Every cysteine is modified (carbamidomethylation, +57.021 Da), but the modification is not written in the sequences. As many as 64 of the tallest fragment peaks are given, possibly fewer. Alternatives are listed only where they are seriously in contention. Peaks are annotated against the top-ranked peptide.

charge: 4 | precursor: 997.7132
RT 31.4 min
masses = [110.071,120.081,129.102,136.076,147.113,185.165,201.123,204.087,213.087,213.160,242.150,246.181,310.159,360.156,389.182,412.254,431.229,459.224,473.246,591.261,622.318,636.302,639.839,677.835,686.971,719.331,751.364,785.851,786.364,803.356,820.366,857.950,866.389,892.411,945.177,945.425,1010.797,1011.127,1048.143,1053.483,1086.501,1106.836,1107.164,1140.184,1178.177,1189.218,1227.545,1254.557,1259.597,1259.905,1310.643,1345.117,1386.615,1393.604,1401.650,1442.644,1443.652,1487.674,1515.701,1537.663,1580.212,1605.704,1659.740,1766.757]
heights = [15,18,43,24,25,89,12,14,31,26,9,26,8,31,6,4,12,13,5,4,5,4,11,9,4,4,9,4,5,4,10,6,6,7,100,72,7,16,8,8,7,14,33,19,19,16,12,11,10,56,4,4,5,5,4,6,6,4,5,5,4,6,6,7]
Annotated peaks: 147.113 = y1, 246.181 = y2, 622.318 = y5, 751.364 = y6, 866.389 = y7, 1442.644 = y12, 1605.704 = y13, 803.356 = y13^2, 213.160 = b2, 129.102 = y1-18, 185.165 = a2, 360.156 = internal-PDF, 459.224 = internal-PDFV, 110.071 = H immonium, 120.081 = F immonium, 136.076 = Y immonium, 1443.652 = y12 13C
Putative peptide: VIPDFVCQGGDITKHDGTGGQSIYGDKFEDENFDVK
ID confidence: 0.60
Not ruled out: none of these - 0.40
Precursor neutral mass: 3986.824 Da

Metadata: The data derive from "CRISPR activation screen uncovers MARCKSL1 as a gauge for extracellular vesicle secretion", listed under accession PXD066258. This one is from Homo sapiens. The protein sample was treated with trypsin for digestion. The peptide ions were fragmented by HCD.